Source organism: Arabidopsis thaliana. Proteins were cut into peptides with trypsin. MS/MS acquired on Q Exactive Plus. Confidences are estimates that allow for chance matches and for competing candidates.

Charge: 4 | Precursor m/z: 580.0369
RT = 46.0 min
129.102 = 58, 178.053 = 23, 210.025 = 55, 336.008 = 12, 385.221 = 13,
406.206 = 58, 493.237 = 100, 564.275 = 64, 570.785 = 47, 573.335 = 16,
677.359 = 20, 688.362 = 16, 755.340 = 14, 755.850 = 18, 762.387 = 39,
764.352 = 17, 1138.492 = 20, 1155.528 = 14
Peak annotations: 406.206: y4, 493.237: y5 +S, 564.275: y6 +A, 677.359: y7 +L, 385.221: b3 +RID, 762.387: b6 +FTE, 1138.492: b10, 764.352: b14^2, 755.340: b14-H2O^2
Peptide matches:
1) RIDFTESSSDKSSSILASGSSR (good, 90%)
Precursor error: -0.4 ppm; Matched intensity: 57%; Bond coverage: 8 of 21; Order taken from the database: R1-D3, F4-E6, S7-D10, K11-S14, G19-R22